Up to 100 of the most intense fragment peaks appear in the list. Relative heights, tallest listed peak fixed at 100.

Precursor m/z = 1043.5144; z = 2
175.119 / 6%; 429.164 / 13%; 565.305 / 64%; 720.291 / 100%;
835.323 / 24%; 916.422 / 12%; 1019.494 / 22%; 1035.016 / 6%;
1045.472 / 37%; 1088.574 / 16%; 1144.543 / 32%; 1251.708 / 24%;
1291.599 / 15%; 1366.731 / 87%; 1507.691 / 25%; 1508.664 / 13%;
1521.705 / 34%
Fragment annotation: 175.119 y1 +R; 565.305 y4 +NIY; 1251.708 y10; 1366.731 y11 +D; 720.291 b6; 835.323 b7 +D; 1521.705 b13; 1035.016 parent-17^2
Hits:
#1 FRDEGN[+0.9840]DVLLFVDNIYR	fairly confident
Explained intensity: 65%
Bond coverage: 4 of 16
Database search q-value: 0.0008
Source protein: ATP synthase subunit beta (atpD, Q88BX4)

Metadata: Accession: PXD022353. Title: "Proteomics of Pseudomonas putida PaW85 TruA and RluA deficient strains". The sample derives from Pseudomonas putida KT2440. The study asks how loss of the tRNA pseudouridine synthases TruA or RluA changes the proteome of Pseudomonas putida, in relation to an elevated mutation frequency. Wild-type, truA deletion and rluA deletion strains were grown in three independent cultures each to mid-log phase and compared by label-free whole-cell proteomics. Sample conditions: strain: PaW85 (KT2440 isogenic); material: whole cells; genotype: wild type; medium: M9 glucose + casamino acids; time: mid-log phase. The enzyme used for digestion was trypsin. What were the spectra measured on? LTQ Orbitrap XL.